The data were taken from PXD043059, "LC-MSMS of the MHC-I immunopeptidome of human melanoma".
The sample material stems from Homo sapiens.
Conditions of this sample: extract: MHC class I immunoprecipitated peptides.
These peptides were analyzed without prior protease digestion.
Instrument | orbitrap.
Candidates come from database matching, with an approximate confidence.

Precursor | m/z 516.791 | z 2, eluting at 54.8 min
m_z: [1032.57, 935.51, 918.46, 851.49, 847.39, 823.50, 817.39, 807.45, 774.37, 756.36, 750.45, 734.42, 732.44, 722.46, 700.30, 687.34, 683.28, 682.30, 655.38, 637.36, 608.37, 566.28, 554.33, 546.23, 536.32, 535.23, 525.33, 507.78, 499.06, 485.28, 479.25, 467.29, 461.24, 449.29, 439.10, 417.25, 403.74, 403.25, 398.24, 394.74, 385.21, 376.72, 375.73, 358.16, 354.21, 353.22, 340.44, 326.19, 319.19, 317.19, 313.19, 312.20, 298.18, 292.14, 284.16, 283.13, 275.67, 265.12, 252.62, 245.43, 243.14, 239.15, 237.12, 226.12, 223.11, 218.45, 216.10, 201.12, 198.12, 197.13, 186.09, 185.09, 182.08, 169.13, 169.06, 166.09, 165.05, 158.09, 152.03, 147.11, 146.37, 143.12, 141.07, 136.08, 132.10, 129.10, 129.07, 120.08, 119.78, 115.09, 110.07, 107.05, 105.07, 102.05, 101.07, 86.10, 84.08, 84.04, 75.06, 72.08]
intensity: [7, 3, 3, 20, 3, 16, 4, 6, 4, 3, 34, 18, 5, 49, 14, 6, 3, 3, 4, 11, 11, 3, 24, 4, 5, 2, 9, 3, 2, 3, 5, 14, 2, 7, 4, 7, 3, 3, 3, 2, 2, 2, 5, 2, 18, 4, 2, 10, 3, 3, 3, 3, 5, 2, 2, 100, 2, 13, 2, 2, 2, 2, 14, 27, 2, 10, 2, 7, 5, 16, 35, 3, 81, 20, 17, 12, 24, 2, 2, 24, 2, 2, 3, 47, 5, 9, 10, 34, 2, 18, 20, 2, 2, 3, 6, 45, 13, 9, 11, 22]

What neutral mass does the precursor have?
First m/z − 1.00728, then × 2: 1031.567 Da.

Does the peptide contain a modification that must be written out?
Negative.

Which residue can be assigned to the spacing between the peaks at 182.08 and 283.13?
Here the gap is 101.05, a match for threonine (T) with its residue mass of 101.05.

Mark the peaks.
182.08 [y1 +Y]; 283.13 [y2 +T]; 479.25 [y4 +PV]; 566.28 [y5 +S]; 807.45 [y7 +KL]; 935.51 [y8 +Q]; 226.12 [b2 +PQ]; 354.21 [b3 +K]; 467.29 [b4 +L]; 554.33 [b5 +S]; 326.19 [b6^2 +P]; 750.45 [b7 +V]; 375.73 [b7^2]; 851.49 [b8 +T]; 265.12 [y2-18]; 461.24 [y4-18]; 449.29 [b4-18]; 536.32 [b5-18]; 317.19 [b6-18^2]; 732.44 [b7-18]; 417.25 [b8-18^2]; 198.12 [a2]; 823.50 [a8]; 507.78 [parent-18^2]; 1032.57 [parent]; 169.13 [internal PV-28]; 185.09 [internal SP]; 197.13 [internal PV]; 201.12 [internal LS]; 284.16 [internal SPV]; 298.18 [internal LSP]; 385.21 [internal SPVT]; 72.08 [imm V]; 84.04 [imm Q-17]; 84.08 [imm K-17]; 86.10 [imm L/I]; 101.07 [imm Q]; 136.08 [imm Y]

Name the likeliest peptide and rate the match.
PQKLSPVTY
Conf.: near certain, 99%

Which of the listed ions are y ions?
y1, y2, y4, y5, y7 and y8.

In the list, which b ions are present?
b2, b3, b4, b5, b6, b7 and b8.

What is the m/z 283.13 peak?
mz=283.13; ion=y2; description=the last 2 residues (TY), charge 1+

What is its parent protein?
DNA polymerase zeta catalytic subunit (REV3L, O60673), residues 811 to 819.